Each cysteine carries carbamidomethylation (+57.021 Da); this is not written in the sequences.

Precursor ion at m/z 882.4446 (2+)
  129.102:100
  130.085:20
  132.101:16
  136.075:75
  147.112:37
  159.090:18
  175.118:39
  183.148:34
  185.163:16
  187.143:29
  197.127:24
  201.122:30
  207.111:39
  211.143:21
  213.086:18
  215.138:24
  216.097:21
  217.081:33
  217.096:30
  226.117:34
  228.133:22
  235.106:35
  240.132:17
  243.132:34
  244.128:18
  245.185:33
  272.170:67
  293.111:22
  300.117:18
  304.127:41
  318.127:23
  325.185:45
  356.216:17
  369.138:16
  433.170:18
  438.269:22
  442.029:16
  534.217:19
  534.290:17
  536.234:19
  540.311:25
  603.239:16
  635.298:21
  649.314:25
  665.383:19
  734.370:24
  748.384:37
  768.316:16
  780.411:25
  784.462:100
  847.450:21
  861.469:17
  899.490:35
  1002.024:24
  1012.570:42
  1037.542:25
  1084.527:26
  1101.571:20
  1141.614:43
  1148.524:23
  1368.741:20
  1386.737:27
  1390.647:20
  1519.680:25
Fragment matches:
132.101	y1
136.075	imm Y
207.111	a2
217.096	b2-H2O
235.106	b2
245.185	y2
300.117	internal-SET-H2O
304.127	b3-H2O
318.127	internal-SET
356.216	y3-H2O
433.170	b4-H2O
534.217	b5-H2O
534.290	internal-KYEI
536.234	internal-DKYE
665.383	y5
768.316	b7-H2O
780.411	y6
861.469	y7-H2O
1390.647	b12
1519.680	b13
Top candidate: FSSETSFVVDKYEIL
Confidence: 0.90
PTMs: none | Formula: C82H122N16O27 | Intensity explained: 28% | Backbone bonds with an ion: 6 of 14 | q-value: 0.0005 | Species: Sparus aurata | Precursor neutral mass: 1762.875 Da | Order not fixed by the main ion series: F1-S2, S3-V9, K11-Y12

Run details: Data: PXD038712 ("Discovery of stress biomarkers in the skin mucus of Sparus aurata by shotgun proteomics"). Sampled organism(s): Sparus aurata. Sample details: material: skin mucus; treatment: hypoxia. The sample was digested using trypsin. Acquisition instrument: Q Exactive.